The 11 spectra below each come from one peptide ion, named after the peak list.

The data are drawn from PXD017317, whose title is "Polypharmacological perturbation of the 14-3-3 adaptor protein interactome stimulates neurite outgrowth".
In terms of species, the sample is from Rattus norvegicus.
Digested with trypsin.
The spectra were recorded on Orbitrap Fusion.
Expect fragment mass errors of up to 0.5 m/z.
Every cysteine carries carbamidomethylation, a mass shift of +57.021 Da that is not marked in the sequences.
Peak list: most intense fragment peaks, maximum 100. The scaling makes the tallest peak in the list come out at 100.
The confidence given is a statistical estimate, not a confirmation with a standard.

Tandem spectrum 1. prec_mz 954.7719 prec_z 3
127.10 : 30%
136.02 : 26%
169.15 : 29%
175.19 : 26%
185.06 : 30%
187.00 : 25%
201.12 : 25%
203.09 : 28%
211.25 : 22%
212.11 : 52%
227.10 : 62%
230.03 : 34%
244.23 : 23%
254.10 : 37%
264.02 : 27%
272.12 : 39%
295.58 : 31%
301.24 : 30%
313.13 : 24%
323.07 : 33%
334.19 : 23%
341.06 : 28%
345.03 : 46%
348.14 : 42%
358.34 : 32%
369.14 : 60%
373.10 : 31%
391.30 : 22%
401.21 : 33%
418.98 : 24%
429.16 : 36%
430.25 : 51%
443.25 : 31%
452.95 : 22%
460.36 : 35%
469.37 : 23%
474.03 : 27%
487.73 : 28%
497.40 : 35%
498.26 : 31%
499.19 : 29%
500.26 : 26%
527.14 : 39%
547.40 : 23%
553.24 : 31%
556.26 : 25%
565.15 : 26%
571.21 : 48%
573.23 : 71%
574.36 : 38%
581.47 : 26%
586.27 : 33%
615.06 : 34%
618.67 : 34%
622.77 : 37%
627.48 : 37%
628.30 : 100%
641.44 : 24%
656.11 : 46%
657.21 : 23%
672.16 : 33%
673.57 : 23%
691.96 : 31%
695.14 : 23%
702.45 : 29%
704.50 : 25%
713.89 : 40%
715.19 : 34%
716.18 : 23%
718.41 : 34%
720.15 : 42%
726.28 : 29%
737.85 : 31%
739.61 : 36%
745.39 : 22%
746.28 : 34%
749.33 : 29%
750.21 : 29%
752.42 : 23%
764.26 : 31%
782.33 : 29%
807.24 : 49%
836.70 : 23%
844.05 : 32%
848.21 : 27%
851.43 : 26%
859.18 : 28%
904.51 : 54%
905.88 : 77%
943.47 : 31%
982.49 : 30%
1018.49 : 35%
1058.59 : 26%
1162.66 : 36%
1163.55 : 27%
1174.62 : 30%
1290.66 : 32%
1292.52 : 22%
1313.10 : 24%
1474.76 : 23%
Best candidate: DTPEMAAQSPCSIPSQGSNPSFLSTPR
Probability correct: 99%
Fragment assignments:
y1: 175.19
y2-H2O: 254.10
y2: 272.12
y3: 373.10
b4: 443.25
y8++: 452.95
y4: 460.36
b5-H2O or y5-NH3: 556.26
y5: 573.23
b13++: 695.14
y6-H2O: 702.45
y6: 720.15
y14++: 737.85
y7: 807.24
y8: 904.51
y9: 1018.49
y11: 1162.66
y11 isotope: 1163.55
y12: 1290.66
y14: 1474.76

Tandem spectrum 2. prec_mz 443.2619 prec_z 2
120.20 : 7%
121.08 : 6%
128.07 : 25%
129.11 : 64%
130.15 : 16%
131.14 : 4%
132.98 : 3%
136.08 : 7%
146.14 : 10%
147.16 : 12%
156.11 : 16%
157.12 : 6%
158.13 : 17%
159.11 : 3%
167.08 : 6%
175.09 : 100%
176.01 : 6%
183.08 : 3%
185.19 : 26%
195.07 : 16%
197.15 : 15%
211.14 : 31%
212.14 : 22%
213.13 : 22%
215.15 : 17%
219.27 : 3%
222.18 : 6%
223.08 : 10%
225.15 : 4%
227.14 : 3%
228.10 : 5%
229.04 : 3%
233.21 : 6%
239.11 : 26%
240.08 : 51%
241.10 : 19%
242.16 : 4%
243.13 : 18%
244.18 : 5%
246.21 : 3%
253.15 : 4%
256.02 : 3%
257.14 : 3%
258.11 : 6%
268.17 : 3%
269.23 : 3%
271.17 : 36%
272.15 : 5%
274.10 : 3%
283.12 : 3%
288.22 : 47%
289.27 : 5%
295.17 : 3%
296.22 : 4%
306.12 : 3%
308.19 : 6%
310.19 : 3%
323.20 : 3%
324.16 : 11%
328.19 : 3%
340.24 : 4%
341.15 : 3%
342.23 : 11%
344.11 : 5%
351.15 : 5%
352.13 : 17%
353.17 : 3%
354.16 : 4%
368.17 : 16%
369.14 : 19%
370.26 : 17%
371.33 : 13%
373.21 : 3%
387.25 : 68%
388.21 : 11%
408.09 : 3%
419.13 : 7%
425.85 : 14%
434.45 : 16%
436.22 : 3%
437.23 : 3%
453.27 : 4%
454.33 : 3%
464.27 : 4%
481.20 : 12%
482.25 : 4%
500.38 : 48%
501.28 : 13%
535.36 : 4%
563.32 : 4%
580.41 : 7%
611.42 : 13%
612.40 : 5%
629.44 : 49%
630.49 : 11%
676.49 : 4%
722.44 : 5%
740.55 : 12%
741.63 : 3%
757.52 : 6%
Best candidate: QQEIVLR
Probability correct: 99%
Fragment assignments:
y1-NH3: 158.13
y1: 175.09
b2-H2O: 239.11
b2-NH3: 240.08
b2: 257.14
y2-NH3: 271.17
y2: 288.22
b3-H2O: 368.17
b3-NH3: 369.14
y3: 387.25
y3 isotope: 388.21
p-H2O++: 434.45
b4-H2O: 481.20
y4: 500.38
y4 isotope: 501.28
b5-H2O: 580.41
y5-H2O: 611.42
y5: 629.44
y5 isotope: 630.49
y6: 757.52

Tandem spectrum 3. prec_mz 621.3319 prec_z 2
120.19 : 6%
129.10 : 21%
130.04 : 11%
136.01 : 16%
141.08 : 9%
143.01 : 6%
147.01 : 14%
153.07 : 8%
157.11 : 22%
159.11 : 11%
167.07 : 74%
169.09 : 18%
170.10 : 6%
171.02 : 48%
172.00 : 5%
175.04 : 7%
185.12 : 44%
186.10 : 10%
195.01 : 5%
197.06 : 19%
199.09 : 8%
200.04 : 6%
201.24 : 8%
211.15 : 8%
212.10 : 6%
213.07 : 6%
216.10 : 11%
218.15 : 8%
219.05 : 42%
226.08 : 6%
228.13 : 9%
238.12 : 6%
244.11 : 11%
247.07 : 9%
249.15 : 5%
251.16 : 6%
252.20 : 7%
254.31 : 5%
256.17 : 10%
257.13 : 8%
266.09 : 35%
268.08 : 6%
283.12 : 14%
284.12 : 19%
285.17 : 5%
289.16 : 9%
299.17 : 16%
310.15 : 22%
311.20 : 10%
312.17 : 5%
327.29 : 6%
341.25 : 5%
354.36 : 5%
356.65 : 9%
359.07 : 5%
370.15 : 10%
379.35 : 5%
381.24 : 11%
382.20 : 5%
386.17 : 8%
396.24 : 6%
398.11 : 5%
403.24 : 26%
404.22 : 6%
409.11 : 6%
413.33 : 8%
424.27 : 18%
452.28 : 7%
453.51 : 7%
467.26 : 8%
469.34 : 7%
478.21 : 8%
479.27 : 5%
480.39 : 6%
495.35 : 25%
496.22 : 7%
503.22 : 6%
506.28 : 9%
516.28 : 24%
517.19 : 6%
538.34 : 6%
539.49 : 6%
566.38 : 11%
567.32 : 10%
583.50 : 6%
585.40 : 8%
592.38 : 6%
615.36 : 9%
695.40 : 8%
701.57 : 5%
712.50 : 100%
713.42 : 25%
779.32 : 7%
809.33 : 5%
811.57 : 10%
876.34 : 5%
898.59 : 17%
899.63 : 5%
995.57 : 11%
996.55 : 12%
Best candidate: DMPSVPVLNAAK
Probability correct: 99%
Fragment assignments:
y1-H2O: 129.10
y1: 147.01
y2: 218.15
a2: 219.05
b2: 247.07
y3: 289.16
y7++: 356.65
y4-NH3: 386.17
y4: 403.24
y4 isotope: 404.22
y5: 516.28
y5 isotope: 517.19
y6: 615.36
y7-NH3: 695.40
y7: 712.50
y7 isotope: 713.42
y8: 811.57
y9: 898.59
y9 isotope: 899.63
y10: 995.57
a10: 996.55

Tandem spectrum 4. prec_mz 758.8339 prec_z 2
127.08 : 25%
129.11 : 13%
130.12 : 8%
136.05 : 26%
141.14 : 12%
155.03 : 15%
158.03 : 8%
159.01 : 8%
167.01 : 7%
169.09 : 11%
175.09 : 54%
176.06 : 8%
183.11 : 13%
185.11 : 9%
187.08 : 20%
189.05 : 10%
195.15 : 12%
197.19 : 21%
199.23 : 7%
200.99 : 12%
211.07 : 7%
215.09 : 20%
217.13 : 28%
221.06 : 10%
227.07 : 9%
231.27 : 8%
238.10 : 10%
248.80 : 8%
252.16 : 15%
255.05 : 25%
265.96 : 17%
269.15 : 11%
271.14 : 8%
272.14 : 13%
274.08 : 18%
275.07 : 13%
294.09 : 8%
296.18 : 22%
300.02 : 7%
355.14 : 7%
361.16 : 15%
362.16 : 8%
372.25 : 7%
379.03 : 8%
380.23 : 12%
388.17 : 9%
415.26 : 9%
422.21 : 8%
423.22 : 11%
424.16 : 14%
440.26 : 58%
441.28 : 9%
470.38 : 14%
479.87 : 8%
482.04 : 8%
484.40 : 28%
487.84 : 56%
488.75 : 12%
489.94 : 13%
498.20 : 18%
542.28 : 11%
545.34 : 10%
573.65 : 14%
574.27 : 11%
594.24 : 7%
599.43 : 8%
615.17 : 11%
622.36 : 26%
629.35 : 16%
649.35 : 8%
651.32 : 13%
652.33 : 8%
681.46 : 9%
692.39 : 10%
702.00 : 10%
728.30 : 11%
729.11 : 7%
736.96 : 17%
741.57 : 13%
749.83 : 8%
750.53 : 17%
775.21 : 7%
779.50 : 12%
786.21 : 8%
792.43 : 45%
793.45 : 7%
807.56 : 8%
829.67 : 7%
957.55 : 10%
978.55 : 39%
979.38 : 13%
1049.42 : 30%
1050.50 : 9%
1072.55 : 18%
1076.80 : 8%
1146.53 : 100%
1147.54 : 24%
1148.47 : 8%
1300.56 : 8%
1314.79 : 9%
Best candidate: SEGPPAWYMHGER
Probability correct: 99%
Fragment assignments:
immonium Y: 136.05
y1-NH3: 158.03
y1: 175.09
a2: 189.05
b2: 217.13
b3: 274.08
y3: 361.16
a5: 440.26
y7++: 489.94
y4: 498.20
y10++: 622.36
y5: 629.35
p-H2O++: 749.83
y6: 792.43
y6 isotope: 793.45
y7: 978.55
y7 isotope: 979.38
y8: 1049.42
y8 isotope: 1050.50
y9: 1146.53
y9 isotope: 1147.54
y11: 1300.56

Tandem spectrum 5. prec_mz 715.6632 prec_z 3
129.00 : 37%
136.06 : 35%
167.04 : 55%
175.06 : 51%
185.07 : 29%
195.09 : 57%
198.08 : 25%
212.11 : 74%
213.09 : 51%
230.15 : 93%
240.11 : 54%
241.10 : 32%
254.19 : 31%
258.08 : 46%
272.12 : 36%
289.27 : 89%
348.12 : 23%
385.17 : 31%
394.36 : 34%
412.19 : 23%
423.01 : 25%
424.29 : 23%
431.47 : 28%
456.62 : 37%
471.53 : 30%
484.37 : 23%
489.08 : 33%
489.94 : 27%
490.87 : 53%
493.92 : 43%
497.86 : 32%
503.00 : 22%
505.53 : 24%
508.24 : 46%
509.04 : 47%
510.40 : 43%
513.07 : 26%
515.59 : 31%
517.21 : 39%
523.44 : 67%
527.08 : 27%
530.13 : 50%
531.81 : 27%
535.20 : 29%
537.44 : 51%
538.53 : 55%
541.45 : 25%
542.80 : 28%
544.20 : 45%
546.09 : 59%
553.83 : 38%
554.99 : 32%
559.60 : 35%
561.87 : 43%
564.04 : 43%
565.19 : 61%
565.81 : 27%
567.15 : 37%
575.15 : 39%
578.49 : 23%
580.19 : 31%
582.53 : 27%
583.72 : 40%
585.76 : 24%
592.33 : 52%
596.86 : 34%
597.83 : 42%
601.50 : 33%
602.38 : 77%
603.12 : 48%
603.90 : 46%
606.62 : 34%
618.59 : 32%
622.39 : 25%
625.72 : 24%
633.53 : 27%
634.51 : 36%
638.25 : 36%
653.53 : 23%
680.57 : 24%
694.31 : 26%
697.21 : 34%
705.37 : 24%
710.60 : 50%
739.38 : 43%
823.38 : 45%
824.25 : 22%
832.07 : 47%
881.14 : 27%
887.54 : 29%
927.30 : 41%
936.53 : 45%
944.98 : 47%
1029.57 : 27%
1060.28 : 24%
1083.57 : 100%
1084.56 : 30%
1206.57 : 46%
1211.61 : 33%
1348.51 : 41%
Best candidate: QEPQGQEHQGGETHLAENR
Probability correct: 99%
Fragment assignments:
y1: 175.06
a2: 230.15
b2: 258.08
y2: 289.27
y4: 489.08
b9++: 531.81
y5: 602.38
y11++: 606.62
b12++: 653.53
y6: 739.38
y15++: 832.07
y10: 1083.57
y10 isotope: 1084.56
y11: 1211.61
y12: 1348.51

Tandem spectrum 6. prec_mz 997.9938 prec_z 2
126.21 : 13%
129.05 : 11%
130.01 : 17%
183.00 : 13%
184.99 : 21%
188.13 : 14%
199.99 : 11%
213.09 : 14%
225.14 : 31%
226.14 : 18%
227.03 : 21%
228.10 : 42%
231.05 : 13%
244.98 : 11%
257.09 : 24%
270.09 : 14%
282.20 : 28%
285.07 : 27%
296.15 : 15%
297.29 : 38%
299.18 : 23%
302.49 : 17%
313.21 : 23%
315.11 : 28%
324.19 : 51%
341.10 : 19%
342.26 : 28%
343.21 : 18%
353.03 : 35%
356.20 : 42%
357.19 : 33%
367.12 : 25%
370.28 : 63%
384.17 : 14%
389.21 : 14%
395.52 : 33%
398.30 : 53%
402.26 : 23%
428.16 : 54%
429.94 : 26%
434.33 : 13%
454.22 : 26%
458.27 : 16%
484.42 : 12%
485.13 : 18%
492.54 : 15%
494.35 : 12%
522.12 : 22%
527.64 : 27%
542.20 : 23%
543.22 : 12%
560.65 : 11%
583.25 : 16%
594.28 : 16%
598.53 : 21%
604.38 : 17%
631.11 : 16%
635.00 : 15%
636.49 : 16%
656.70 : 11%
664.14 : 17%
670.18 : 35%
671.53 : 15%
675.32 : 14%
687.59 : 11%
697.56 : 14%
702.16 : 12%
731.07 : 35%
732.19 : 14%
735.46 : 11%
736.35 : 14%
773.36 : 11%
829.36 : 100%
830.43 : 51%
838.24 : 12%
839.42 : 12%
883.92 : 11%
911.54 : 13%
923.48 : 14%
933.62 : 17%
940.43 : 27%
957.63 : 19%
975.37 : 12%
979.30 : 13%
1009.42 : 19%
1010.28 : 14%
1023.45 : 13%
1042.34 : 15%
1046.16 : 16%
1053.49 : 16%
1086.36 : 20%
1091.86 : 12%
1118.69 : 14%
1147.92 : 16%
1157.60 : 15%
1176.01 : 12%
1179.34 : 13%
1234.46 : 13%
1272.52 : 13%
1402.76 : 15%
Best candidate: LGVAGVPEDAEQPGWSSPAK
Probability correct: 99%
Fragment assignments:
y1-H2O: 129.05
y1-NH3: 130.01
b3: 270.09
y3-H2O: 297.29
a4: 313.21
y3: 315.11
b4: 341.10
a5: 370.28
y4-H2O: 384.17
b5: 398.30
y4: 402.26
b7: 594.28
y6: 675.32
y8: 829.36
y8 isotope: 830.43
b9: 838.24
y9-NH3: 940.43
y9: 957.63
y10: 1086.36
y11: 1157.60
y12: 1272.52

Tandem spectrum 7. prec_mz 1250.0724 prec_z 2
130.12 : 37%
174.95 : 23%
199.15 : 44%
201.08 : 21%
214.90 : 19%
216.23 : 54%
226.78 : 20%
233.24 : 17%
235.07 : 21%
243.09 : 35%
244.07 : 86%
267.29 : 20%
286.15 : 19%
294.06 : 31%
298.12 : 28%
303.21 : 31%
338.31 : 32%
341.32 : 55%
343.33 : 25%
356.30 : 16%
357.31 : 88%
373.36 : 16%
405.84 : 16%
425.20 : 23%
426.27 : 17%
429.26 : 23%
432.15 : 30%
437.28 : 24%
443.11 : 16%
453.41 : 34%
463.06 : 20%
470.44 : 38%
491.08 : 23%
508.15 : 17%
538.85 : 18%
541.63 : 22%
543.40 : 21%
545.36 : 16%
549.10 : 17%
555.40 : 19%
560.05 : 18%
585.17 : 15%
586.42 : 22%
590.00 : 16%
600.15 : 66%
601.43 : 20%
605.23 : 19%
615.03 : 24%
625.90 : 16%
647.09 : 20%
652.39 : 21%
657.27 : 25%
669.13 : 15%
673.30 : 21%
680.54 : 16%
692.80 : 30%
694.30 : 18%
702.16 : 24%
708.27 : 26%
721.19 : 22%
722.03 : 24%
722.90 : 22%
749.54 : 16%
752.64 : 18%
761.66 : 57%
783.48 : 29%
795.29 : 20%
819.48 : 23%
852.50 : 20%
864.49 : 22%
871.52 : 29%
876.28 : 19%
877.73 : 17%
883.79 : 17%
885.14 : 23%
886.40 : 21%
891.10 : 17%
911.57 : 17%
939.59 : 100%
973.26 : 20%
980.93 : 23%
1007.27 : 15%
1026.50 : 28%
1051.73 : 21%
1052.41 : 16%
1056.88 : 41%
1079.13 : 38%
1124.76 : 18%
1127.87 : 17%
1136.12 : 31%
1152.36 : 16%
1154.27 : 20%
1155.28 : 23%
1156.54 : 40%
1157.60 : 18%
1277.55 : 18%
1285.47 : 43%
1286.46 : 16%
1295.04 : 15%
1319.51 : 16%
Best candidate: ILNEIDAGVCEEMTYSEIEQR
Probability correct: 99%
Fragment assignments:
a2: 199.15
y2-NH3: 286.15
y2: 303.21
b3: 341.32
y3: 432.15
b4-NH3: 453.41
b4: 470.44
y4: 545.36
a5: 555.40
b6-H2O: 680.54
y6: 761.66
y9: 1156.54
y9 isotope: 1157.60
y10: 1285.47
y10 isotope: 1286.46

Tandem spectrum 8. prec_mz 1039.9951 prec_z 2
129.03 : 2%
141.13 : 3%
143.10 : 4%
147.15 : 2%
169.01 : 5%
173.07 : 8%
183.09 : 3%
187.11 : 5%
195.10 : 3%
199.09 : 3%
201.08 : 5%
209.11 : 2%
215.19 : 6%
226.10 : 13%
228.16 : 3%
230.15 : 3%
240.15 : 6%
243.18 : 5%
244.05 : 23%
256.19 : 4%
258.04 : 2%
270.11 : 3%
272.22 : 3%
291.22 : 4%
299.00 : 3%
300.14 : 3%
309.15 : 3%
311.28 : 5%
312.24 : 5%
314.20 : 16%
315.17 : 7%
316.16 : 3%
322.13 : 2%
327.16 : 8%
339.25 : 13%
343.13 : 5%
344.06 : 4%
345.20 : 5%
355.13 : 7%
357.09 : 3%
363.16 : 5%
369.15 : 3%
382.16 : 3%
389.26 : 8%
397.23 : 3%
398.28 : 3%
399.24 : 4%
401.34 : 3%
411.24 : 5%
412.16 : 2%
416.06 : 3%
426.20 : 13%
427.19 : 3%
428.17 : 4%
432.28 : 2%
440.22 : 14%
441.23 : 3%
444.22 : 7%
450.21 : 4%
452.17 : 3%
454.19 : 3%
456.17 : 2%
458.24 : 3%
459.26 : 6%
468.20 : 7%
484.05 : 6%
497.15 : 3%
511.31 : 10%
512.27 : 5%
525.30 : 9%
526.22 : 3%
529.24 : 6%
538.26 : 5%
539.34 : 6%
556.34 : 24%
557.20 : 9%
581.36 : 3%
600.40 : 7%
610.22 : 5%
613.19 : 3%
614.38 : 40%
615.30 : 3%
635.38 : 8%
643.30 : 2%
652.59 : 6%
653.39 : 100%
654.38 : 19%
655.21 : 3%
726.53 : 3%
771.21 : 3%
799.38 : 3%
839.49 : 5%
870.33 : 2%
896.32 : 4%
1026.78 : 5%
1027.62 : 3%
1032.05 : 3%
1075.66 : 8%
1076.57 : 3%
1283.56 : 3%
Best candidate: DGAVTLAPAADEEGEPPPASGK
Probability correct: 99%
Fragment assignments:
y1: 147.15
b2: 173.07
y2-NH3: 187.11
b3-H2O: 226.10
b3: 244.05
y3: 291.22
b4: 343.13
y4-NH3: 345.20
b5-H2O: 426.20
b5-H2O isotope: 427.19
b5: 444.22
y5: 459.26
a6: 529.24
y6: 556.34
y6 isotope: 557.20
a7: 600.40
y7-H2O: 635.38
y7: 653.39
y7 isotope: 654.38
y13: 1283.56

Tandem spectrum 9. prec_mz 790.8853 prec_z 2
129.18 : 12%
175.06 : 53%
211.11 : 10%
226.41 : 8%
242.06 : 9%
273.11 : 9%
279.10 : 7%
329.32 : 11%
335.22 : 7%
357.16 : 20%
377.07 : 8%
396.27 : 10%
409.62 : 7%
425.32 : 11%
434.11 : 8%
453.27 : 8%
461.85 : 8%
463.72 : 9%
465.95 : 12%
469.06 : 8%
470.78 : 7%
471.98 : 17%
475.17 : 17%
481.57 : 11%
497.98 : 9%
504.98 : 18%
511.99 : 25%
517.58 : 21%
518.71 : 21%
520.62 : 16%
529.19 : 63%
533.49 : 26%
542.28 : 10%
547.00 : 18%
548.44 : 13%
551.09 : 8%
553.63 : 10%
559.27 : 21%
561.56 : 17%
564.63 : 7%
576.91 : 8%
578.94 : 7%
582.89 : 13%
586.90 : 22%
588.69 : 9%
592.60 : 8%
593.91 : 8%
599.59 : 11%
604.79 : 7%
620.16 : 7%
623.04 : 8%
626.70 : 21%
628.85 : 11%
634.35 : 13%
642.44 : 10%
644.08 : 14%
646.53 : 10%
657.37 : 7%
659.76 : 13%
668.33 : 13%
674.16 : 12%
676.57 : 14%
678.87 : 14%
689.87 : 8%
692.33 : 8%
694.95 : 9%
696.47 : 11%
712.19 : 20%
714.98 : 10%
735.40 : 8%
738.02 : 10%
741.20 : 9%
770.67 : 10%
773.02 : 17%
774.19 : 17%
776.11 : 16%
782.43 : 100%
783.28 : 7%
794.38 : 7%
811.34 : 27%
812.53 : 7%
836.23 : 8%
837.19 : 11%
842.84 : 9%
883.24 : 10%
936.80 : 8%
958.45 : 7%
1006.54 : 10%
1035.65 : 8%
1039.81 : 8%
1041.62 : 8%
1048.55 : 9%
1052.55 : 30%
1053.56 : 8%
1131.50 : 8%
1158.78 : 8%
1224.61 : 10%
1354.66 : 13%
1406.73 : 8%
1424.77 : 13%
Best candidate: RAEGDIKPYSSSDR
Probability correct: 99%
Fragment assignments:
a1: 129.18
y1: 175.06
b2-NH3: 211.11
y2-NH3: 273.11
b3: 357.16
y3: 377.07
b4-H2O: 396.27
b5: 529.19
y5: 551.09
b6: 642.44
y7-NH3: 794.38
y7: 811.34
y7 isotope: 812.53
y9: 1052.55
y9 isotope: 1053.56
y11: 1224.61
y13: 1424.77

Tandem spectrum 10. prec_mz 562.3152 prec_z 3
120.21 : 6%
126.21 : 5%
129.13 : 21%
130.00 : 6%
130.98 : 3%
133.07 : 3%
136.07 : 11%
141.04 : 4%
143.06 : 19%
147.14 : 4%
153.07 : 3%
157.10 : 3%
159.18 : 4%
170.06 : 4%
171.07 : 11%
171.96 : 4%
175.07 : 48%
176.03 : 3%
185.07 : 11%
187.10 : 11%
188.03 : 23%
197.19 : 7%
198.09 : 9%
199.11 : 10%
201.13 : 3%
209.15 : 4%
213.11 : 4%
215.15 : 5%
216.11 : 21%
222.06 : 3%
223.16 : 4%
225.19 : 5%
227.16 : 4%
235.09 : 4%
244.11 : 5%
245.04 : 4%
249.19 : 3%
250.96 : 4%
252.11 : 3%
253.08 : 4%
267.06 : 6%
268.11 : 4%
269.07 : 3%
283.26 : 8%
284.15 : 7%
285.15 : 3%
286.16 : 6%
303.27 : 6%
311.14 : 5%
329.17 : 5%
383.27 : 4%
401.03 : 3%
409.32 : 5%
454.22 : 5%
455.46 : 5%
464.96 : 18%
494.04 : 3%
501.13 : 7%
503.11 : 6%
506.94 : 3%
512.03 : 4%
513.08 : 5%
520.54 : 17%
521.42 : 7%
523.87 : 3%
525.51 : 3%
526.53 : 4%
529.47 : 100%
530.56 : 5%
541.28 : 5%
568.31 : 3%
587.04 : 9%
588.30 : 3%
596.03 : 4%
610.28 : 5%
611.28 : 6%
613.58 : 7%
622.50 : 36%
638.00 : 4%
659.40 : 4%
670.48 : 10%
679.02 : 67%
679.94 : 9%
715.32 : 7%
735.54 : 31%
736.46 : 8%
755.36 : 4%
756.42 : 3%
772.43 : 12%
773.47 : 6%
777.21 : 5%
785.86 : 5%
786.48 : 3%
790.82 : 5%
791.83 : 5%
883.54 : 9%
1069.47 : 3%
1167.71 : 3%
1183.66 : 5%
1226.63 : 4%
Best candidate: NTLLADERNELLKR
Probability correct: 99%
Fragment assignments:
y1: 175.07
a2: 188.03
b2-H2O: 198.09
b2-NH3: 199.11
b2: 216.11
y2: 303.27
b3: 329.17
y7++: 464.96
y8-H2O++: 520.54
y4 or y8++: 529.47
y9++: 587.04
y10++: 622.50
y11++: 679.02
y12++: 735.54
y6: 772.43
y6 isotope: 773.47

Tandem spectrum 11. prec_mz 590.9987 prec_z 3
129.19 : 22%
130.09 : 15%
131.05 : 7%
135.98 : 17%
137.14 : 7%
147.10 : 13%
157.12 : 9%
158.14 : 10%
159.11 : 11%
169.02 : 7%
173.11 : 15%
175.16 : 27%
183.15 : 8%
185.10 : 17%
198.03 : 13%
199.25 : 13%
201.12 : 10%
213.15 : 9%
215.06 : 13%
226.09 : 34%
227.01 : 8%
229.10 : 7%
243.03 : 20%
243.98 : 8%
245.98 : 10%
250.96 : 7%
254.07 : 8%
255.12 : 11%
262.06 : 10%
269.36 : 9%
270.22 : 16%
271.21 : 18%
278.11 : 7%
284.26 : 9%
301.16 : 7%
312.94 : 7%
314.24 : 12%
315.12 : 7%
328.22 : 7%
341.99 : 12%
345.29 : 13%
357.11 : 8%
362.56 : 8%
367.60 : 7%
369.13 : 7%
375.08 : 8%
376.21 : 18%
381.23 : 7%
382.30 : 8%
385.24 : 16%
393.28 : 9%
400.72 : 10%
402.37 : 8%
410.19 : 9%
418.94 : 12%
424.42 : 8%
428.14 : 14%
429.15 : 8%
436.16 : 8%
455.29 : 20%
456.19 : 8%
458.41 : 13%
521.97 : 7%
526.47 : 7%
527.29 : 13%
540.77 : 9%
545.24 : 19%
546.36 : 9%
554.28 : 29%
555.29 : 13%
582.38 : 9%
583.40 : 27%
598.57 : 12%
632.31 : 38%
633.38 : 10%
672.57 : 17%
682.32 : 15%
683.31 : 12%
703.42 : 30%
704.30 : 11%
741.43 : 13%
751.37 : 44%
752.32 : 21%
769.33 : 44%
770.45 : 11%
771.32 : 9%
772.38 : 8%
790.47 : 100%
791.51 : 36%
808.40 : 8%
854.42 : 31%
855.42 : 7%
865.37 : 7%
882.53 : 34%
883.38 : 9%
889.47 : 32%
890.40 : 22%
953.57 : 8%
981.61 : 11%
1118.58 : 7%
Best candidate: NRPSVQSLVSASSLVAR
Probability correct: 99%
Fragment assignments:
y1-H2O: 157.12
y1-NH3: 158.14
y3++: 173.11
y1: 175.16
y2-NH3: 229.10
b2: 271.21
y3-NH3: 328.22
y3: 345.29
b7++: 385.24
b4: 455.29
y4: 458.41
y5-H2O: 527.29
y11++ or y5: 545.24
b5: 554.28
b5 isotope: 555.29
y6: 632.31
y6 isotope: 633.38
b6: 682.32
y7: 703.42
y7 isotope: 704.30
a7: 741.43
y15++ or b7-H2O: 751.37
b7: 769.33
b7 isotope: 770.45
y8: 790.47
y8 isotope: 791.51
b8: 882.53
b8 isotope: 883.38
y9: 889.47
y9 isotope: 890.40
b9: 981.61